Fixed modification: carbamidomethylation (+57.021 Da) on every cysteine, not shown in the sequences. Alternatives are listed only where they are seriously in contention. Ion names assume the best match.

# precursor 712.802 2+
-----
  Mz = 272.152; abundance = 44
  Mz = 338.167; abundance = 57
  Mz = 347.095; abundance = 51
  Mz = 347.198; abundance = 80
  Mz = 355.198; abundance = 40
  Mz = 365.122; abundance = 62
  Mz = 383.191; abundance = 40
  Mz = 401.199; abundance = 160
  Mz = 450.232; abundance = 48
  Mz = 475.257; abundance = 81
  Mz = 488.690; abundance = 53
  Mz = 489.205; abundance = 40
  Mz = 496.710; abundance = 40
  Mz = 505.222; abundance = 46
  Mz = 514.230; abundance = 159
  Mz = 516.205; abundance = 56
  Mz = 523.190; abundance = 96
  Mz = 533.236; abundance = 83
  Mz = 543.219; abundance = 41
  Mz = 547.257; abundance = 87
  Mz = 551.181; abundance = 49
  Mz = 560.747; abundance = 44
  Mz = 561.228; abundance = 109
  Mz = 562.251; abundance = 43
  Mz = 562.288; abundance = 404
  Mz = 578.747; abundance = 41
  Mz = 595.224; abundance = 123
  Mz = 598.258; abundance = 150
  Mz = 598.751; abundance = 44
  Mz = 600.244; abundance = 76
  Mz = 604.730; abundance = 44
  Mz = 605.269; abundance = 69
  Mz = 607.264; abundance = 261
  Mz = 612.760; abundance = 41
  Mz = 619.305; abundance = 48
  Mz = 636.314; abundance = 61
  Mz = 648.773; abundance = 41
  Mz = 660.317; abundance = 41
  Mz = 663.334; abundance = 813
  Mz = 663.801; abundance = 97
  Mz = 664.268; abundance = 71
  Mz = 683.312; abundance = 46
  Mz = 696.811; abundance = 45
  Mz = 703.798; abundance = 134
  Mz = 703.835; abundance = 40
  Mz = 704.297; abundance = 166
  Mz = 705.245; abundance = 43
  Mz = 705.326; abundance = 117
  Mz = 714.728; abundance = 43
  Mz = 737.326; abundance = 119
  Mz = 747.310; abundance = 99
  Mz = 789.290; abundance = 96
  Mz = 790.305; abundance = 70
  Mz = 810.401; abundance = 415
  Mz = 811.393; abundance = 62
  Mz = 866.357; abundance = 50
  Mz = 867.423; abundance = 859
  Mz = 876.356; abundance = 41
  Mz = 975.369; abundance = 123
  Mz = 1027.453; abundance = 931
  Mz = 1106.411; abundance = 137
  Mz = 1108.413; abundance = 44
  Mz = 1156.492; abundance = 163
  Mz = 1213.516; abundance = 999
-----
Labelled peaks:
m/z 450.232: y(4)
m/z 636.314: y(5) +W
m/z 547.257: y(9)^2
m/z 789.290: b(7)
m/z 975.369: b(8) +W
m/z 1106.411: b(9) +M
m/z 595.224: b(10)-H2O^2
m/z 703.798: precursor-H2O^2
m/z 704.297: precursor-NH3^2
Potential peptides:
- SEDGERDWMTAK | tentative
Observed mass: 1423.589 Da

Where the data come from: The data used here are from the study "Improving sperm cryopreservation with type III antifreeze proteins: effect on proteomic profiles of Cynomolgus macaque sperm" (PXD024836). Recorded for this sample: organism: Macaca fascicularis; material: sperm. Proteolytic enzyme: trypsin. These spectra were measured on timsTOF Pro.